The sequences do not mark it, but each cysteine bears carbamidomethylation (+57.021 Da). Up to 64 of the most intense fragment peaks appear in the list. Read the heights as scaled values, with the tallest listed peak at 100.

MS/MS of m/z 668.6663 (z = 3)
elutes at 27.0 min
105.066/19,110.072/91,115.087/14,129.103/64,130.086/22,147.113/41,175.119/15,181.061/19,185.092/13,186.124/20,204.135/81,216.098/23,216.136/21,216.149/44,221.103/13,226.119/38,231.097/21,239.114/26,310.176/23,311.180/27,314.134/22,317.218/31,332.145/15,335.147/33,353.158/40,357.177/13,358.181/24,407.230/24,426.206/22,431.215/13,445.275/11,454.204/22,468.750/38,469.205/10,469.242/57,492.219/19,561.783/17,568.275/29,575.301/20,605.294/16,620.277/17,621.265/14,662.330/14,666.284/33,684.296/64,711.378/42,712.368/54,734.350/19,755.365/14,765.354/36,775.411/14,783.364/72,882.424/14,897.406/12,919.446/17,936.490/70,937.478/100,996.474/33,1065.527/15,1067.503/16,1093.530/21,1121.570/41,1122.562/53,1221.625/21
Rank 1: SQHTTEVVGGAPQ(+0.98)HEQIGK (prob. 0.50); or SQHTTEVVGGAPQHEQ(+0.98)IGK (prob. 0.40)
Same sequence; the site is what is uncertain.
From protein: Integrin alpha-4 (ITGA4, P13612)
Protein positions: 262-280
Precursor neutral mass: 2002.977 Da
Annotated peaks under the best match:
147.113 y1+
204.135 y2+
317.218 y3+
445.275 y4+
711.378 y6+
937.478 y8+
469.242 y8++
1065.527 y10+
1122.562 y11+
561.783 y11++
1221.625 y12+
216.098 b2+
353.158 b3+
454.204 b4+
684.296 b6+
783.364 b7+
882.424 b8+
996.474 b10+
1067.503 b11+
129.103 y1-H2O+
130.086 y1-NH3+
186.124 y2-H2O+
335.147 b3-H2O+
666.284 b6-H2O+
765.354 b7-H2O+
755.365 a7+
221.103 HT-H2O internal
226.119 GAP internal
231.097 TE internal
239.114 HT internal
314.134 TTE-H2O internal
332.145 TTE internal
431.215 TTEV internal
469.205 HTTE internal
621.265 PQ(+0.98)HEQ internal
734.350 PQ(+0.98)HEQI internal
110.072 immonium H

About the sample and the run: The sample: material: SDS-PAGE gel band of immunoprecipitate; treatment: immunoprecipitation with monoclonal antibody; extract: antibody pull-down, in-gel digest. The protease used was trypsin. Fragmentation was done with HCD.